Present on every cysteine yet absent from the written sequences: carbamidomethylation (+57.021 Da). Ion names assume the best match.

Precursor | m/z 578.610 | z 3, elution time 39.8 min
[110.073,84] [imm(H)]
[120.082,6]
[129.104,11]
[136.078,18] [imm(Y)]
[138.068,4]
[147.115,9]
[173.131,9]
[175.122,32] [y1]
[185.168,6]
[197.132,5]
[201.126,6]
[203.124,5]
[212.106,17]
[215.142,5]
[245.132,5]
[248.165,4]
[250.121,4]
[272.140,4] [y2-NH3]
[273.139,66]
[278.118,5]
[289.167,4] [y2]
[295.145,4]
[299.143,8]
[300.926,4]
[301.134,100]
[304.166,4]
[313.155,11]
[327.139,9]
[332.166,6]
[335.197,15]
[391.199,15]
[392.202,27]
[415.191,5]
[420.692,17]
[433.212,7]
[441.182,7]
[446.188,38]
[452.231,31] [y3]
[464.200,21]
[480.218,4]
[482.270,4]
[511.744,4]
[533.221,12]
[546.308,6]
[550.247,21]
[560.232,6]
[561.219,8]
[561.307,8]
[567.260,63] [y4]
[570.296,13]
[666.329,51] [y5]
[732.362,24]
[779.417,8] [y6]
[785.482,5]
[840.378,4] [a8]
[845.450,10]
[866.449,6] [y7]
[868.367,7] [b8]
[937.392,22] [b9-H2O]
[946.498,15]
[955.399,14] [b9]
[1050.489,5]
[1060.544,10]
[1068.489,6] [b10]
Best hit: LN[Ammonia-loss]HEGNGYSLVDYNR - 0.35; else LNHEGN[Ammonia-loss]GYSLVDYNR - 0.35
The peaks do not settle the modification site.
Neutral mass: 1732.808 Da

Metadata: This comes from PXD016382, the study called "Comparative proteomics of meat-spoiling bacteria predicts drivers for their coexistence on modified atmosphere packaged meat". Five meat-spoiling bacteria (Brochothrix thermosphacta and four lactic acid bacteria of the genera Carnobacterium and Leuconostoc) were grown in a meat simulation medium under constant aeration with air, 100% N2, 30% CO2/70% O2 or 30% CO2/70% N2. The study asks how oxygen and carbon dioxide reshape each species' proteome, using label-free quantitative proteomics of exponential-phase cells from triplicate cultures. Digestion: trypsin. Instrument: Q Exactive HF-X, HCD.